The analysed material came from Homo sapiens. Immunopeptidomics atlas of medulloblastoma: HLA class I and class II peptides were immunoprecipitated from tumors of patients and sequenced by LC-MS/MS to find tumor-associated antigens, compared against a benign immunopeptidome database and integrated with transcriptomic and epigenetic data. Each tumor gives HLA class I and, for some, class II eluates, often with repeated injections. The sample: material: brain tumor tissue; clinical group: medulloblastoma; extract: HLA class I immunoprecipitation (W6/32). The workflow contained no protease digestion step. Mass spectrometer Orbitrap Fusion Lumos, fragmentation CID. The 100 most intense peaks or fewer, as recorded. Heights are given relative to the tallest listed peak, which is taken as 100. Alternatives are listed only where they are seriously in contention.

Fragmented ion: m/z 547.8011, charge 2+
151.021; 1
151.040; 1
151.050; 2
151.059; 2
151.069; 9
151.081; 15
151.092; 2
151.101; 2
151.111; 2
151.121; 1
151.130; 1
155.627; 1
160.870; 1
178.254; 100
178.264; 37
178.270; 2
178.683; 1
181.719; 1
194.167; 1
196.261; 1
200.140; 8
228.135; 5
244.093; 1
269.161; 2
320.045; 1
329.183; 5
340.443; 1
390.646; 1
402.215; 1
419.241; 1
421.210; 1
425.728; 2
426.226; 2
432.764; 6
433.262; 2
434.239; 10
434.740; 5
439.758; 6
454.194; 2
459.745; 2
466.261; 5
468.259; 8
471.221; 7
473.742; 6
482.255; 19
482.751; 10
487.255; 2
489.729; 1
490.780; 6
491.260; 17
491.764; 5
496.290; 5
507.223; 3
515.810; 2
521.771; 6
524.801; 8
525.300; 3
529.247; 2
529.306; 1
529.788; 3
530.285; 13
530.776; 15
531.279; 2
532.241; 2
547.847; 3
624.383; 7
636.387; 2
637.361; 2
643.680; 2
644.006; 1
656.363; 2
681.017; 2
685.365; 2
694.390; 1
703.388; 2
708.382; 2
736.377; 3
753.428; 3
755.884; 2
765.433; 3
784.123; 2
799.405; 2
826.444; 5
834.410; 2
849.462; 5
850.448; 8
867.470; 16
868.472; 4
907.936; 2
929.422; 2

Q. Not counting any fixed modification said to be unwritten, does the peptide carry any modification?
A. Modifications to report: none.

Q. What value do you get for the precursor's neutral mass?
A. Taking the proton mass 1.00728 off the m/z and then multiplying by 2 gives 1093.588 Da.

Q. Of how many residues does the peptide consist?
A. Residues: 9.

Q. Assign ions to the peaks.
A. 269.161 is y2 +HL | 496.290 is y4 +IN | 624.383 is y5 +K | 753.428 is y6 +E | 867.470 is y7 +N | 434.239 is y7^2+ | 490.780 is y8^2+ +L | 228.135 is b2 +NL | 471.221 is b4 +NE | 826.444 is b7 +KIN | 482.255 is b8^2+ +H | 849.462 is y7-H2O | 850.448 is y7-NH3 | 425.728 is y7-NH3^2+ | 454.194 is b4-NH3 | 694.390 is b6-H2O | 473.742 is b8-NH3^2+ | 200.140 is a2 | 426.226 is y7-NH3^2+ 13C | 434.740 is y7^2+ 13C | 868.472 is y7 13C

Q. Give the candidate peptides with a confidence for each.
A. NLNEKINHL
Certainty: secure

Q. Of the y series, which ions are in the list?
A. y2, y4, y5, y6, y7 and y8.

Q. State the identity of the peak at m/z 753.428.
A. mz=753.428; ion=y6; description=the last 6 residues (EKINHL), charge 1+

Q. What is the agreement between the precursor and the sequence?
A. Against the calculated m/z of 547.8013, the error is -0.3 ppm.

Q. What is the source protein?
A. Double-strand-break repair protein rad21 homolog (RAD21, O60216), residues 201 to 209.